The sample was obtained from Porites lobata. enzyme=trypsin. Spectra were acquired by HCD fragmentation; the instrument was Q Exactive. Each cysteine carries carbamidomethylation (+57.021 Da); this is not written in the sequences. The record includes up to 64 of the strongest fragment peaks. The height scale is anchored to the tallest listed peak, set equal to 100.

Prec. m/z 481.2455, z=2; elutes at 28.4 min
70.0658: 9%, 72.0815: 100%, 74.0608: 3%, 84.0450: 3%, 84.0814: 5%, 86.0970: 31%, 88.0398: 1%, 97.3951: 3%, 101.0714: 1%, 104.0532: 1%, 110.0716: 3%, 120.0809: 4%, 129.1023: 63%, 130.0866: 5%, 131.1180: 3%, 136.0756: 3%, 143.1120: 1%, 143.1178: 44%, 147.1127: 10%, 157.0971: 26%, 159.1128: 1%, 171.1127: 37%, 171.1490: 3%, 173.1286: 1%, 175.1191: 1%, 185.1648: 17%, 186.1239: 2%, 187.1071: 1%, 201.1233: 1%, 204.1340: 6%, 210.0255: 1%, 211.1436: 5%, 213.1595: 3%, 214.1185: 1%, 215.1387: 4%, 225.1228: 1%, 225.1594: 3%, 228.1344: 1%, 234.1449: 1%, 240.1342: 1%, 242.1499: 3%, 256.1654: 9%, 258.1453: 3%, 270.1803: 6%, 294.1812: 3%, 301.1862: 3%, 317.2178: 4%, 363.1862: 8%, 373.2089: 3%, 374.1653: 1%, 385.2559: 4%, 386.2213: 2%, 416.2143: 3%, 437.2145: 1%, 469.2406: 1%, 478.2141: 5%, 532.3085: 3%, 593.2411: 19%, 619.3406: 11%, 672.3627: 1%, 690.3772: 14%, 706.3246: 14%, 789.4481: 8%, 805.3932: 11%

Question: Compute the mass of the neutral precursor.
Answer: The value is 960.476 Da, the product of (m/z − 1.00728) and 2.

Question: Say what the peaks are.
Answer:
147.1127: y1
363.1862: y3
478.2141: y4
593.2411: y5
706.3246: y6
805.3932: y7
157.0971: b2
256.1654: b3
130.0866: y1-NH3
258.1453: y2-H2O
129.1023: a2
185.1648: internal VI-CO
213.1595: internal VI
72.0815: imm. V
84.0450: imm. E-H2O
84.0814: imm. K-NH3
86.0970: imm. L/I
88.0398: imm. D

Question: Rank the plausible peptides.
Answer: GVVIDDSEK (0.99)
Probably mixed in: AVVASGSALGK/2 at m/z 480.28, with b2 171.1127, y2 204.1340, b3 270.1803, y3 317.2178, y6 532.3085, y7 619.3406, y8 690.3772, y9 789.4481